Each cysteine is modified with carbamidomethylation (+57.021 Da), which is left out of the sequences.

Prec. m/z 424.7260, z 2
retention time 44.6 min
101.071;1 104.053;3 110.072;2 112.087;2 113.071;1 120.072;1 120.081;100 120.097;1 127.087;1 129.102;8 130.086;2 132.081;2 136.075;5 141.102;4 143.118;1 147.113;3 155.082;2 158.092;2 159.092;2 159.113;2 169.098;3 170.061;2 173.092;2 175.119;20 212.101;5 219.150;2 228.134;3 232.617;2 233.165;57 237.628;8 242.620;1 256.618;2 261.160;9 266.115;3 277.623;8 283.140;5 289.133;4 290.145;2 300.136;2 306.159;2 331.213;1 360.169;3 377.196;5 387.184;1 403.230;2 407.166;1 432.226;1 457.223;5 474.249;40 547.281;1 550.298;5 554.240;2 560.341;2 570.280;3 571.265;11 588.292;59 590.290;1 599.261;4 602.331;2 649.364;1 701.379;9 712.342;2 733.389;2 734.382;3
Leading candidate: FINPAMR
Posterior probability: 99%
Mods: none | Calculated monoisotopic mass: 847.4374 Da | Precursor error: +0.0 ppm | Protein match: Beta-ketoadipyl-CoA thiolase (Rmet_3669, Q1LH35) | Residues: 149-155 | Protein's organism: Cupriavidus metallidurans | Measured neutral mass: 847.437 Da | Order not shown by the fragments: none
Fragment ions: 104.053 = imm M; 112.087 = imm R-17; 120.081 = imm F; 141.102 = int(PA-28); 158.092 = y1-17; 169.098 = int(PA); 175.119 = y1; 212.101 = int(NP); 228.134 = int(IN); 233.165 = a2; 237.628 = y4^2; 261.160 = b2; 283.140 = int(NPA); 289.133 = y2-17; 300.136 = int(PAM); 306.159 = y2; 360.169 = y3-17; 377.196 = y3; 457.223 = y4-17; 474.249 = y4; 571.265 = y5-17; 588.292 = y5; 701.379 = y6

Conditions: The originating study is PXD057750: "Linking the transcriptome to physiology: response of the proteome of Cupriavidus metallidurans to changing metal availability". The sample originates from Cupriavidus metallidurans CH34. Sample conditions: medium: Tris-buffered mineral salt medium with sodium gluconate. The digesting enzyme was trypsin. Tandem mass spectra were obtained on Orbitrap Exploris 480 by means of HCD fragmentation.